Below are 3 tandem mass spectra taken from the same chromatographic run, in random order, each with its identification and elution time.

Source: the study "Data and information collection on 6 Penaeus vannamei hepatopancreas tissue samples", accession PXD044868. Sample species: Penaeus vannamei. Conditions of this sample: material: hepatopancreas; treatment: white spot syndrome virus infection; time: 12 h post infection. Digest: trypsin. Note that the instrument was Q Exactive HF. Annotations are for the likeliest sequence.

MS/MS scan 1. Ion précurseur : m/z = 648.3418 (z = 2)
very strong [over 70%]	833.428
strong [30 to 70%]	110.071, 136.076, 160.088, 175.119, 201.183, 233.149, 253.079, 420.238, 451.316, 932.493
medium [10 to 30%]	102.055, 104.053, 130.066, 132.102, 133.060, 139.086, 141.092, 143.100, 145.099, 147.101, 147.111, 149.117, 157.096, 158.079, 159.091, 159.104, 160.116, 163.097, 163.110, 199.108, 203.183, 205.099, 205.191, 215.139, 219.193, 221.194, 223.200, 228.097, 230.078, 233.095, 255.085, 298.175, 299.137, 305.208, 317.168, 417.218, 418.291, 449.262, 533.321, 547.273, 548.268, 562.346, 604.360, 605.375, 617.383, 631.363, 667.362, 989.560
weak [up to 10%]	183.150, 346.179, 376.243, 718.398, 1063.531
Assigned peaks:
132.102  y1
233.149  y2
420.238  b1
533.321  b2
604.360  b3
718.398  b4
833.428  b5
932.493  b6
1063.531  b7
215.139  y2-H2O
346.179  y3-H2O
104.053  immonium M
Ranking:
  (+304.21)-DLANDVMTL (99%)
RT: 51.2 min

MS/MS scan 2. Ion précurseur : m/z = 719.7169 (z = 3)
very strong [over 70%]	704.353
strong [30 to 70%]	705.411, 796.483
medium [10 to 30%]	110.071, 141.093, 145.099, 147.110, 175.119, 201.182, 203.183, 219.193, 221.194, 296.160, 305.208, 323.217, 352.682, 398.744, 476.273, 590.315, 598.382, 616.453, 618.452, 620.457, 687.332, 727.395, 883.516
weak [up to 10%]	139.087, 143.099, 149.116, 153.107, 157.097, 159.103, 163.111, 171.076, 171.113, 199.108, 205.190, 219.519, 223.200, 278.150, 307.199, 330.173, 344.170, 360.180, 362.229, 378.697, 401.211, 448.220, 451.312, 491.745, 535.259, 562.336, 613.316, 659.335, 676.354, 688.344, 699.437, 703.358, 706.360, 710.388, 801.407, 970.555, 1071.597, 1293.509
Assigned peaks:
598.382  y2
699.437  y3
796.483  y4
398.744  y4++
883.516  y5
970.555  y6
1071.597  y7
727.395  y11++
362.229  b1
476.273  b2
590.315  b3
704.353  b4
801.407  b5
687.332  b4-NH3
278.150  internal-PPT-H2O
296.160  internal-PPT
305.208  tag ion
Ranking:
  (+304.21)-GNNNPPTSTSSPTK(+304.21)F (99%)
RT: 27.9 min

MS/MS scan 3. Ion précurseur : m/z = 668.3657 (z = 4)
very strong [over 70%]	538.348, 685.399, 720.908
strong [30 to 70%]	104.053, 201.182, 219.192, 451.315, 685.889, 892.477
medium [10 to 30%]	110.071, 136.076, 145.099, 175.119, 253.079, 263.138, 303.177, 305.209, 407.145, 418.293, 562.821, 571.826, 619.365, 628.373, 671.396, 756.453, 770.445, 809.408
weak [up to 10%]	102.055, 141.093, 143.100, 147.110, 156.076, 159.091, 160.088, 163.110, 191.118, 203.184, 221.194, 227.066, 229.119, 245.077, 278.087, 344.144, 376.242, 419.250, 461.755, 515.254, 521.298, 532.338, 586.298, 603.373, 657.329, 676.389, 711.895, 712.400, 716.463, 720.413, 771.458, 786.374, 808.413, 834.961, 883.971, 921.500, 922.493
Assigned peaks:
451.315  y1
538.348  y2
756.453  y4
419.250  b1
532.338  b2
603.373  b3
716.463  b4
521.298  b7++
571.826  b8++
628.373  b9++
720.908  b11++
770.445  b12++
834.961  b13++
892.477  b14++
562.821  b8-H2O++
619.365  b9-H2O++
676.389  b10-H2O++
711.895  b11-H2O++
712.400  b11-NH3++
883.971  b14-NH3++
227.066  internal-ED-H2O
229.119  internal-VE
245.077  internal-ED
344.144  internal-VED
102.055  immonium E
104.053  immonium M
110.071  immonium H
Ranking:
  (+304.21)-NIAISHTTLNAVEDMAFSK(+304.21) (99%)
RT: 50.6 min